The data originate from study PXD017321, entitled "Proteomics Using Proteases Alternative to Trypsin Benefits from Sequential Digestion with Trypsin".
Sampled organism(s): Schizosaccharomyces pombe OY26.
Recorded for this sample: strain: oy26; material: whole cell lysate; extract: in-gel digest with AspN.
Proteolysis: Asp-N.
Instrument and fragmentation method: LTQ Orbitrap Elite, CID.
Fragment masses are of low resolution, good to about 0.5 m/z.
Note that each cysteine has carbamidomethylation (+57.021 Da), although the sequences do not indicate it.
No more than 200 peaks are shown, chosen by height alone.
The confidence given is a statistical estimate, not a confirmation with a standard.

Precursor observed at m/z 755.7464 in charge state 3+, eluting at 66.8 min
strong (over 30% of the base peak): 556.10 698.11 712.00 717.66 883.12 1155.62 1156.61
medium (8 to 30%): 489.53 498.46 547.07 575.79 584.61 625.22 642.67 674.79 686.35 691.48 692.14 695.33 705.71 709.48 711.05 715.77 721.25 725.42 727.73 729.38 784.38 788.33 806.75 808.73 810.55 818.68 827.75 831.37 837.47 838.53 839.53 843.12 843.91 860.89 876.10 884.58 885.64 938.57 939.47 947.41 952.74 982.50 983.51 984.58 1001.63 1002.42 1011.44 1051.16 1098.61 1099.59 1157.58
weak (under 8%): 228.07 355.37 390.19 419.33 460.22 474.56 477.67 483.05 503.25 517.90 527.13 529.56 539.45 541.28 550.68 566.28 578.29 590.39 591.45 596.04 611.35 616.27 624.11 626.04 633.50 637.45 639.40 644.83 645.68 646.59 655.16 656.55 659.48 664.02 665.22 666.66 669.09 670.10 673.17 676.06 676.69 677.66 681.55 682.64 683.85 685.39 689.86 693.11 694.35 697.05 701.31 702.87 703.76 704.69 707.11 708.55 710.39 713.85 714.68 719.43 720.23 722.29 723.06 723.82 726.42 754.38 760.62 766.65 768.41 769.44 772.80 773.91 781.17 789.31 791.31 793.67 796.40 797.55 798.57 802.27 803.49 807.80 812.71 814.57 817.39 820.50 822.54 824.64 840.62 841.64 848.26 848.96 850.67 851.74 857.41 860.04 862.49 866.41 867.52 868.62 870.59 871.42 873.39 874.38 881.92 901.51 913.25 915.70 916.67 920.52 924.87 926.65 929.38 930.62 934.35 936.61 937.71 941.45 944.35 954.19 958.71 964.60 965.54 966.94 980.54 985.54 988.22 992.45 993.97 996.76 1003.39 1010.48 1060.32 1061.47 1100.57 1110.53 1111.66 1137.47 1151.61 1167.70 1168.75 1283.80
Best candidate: DGTPRKVEVKGPYTFSIGSVK 99%
Modified residues: none
Chemical formula: C102H165N27O31
Explained intensity: 24%
Protein match: Ubiquitin-activating enzyme E1 1 (ptr3, O94609)
Taxon: Schizosaccharomyces pombe
Neutral mass: 2264.217 Da
Peak identities:
- y6, 590.39
- y9 +YTF, 1001.63
- y10 +P, 1098.61
- y11 +G, 1155.62
- y12 +K, 1283.80
- y12²⁺, 642.67
- y13²⁺ +V, 692.14
- y20³⁺, 717.66
- b9, 982.50
- b10²⁺ +K, 556.10
- b11 +G, 1167.70
- b11²⁺, 584.61
- b17²⁺, 938.57
- b10-H2O²⁺, 547.07
- b20-H2O²⁺, 1051.16
- y8 or b15²⁺, 838.53
- y6 13C, 591.45
- y10 13C, 1099.59
- y11 13C, 1156.61
- b11 13C, 1168.75